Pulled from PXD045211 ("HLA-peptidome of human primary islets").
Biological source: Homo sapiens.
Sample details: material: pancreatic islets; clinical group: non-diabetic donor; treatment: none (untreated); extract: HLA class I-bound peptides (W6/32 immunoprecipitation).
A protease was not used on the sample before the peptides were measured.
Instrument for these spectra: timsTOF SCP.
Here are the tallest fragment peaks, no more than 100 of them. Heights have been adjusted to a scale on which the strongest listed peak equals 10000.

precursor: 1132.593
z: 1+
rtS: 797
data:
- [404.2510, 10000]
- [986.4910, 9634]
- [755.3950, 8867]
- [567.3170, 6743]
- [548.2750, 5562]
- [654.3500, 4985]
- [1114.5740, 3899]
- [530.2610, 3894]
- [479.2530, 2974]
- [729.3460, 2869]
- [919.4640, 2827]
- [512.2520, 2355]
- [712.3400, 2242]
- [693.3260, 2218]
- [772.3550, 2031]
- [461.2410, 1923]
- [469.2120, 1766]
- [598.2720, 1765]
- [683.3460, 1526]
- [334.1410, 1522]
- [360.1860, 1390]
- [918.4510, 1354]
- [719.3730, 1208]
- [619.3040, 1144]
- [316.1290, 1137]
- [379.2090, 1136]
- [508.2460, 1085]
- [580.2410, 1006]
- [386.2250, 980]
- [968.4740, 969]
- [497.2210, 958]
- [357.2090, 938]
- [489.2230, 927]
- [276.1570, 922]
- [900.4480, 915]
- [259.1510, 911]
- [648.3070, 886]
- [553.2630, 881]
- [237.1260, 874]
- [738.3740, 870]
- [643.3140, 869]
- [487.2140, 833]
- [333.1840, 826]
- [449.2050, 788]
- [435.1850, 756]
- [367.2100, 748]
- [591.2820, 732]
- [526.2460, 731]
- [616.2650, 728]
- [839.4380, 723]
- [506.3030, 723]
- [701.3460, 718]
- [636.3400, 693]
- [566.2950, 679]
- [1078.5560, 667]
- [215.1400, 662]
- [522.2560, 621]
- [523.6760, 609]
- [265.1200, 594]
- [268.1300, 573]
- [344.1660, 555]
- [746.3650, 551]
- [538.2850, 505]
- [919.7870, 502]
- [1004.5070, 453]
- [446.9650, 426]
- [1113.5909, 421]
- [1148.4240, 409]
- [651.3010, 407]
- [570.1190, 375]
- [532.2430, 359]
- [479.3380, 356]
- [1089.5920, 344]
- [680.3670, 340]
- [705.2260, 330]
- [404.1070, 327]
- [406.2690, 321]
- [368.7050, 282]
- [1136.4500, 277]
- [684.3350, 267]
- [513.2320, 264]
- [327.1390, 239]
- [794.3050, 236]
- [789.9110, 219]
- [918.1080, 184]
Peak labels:
- 215.1400: b(2)
- 237.1260: internal-YT-CO
- 265.1200: internal-YT
- 276.1570: y(2)
- 404.2510: y(3)
- 461.2410: b(4)-H2O
- 479.2530: b(4)
- 508.2460: internal-SYKE
- 548.2750: b(5)-H2O
- 567.3170: y(4)
- 636.3400: y(5)-H2O
- 654.3500: y(5)
- 701.3460: a(6)
- 729.3460: b(6)
- 738.3740: y(6)-NH3
- 755.3950: y(6)
- 839.4380: b(7)-H2O
- 900.4480: y(7)-H2O
- 918.4510: y(7)
- 968.4740: b(8)-H2O
- 986.4910: b(8)
- 1114.5740: prec-H2O
Putative IDs:
1) TIYTSYKEK (secure)
Modified residues: none
Calculated mass: 1131.5812 Da
Intensity explained: 55%
Cleavages seen: 7 of 8
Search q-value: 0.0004
Protein match: Signal peptidase complex subunit 2 (SPCS2, Q15005)
Protein positions: 129-137
Neutral mass: 1131.586 Da
Order taken from the database: T1-I2